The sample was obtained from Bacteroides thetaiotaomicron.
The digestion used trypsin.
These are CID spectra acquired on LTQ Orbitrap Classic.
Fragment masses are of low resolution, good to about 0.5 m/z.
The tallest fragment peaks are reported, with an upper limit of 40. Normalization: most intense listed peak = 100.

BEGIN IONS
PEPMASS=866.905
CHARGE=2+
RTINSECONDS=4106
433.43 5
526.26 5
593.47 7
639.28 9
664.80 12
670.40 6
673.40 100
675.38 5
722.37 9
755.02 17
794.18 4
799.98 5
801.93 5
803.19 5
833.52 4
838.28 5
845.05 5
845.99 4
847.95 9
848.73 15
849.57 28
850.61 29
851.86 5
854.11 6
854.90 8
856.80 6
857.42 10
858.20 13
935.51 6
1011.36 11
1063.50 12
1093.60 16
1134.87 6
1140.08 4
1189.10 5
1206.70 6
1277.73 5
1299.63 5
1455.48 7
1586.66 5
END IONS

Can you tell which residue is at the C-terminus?
Lysine, symbol K.

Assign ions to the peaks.
- y(4), 593.47
- y(5), 722.37
- y(7), 935.51
- y(8), 1063.50
- y(11)^2+, 673.40
- y(12)^2+, 755.02
- b(6), 670.40
- b(9), 1011.36
- b(13), 1586.66
- prec-H2O^2+, 858.20

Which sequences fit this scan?
[Gln->pyro-Glu]-QLYPNAQNVEWEMK
Assignment confidence: high
Alternative assignments: none

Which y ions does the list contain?
y4, y5, y7, y8, y11 and y12.

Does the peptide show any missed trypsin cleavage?
Missed cleavages: none.

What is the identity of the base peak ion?
The peak at m/z 673.40 belongs to y(11)^2+, i.e. the last 11 residues (PNAQNVEWEMK), charge 2+.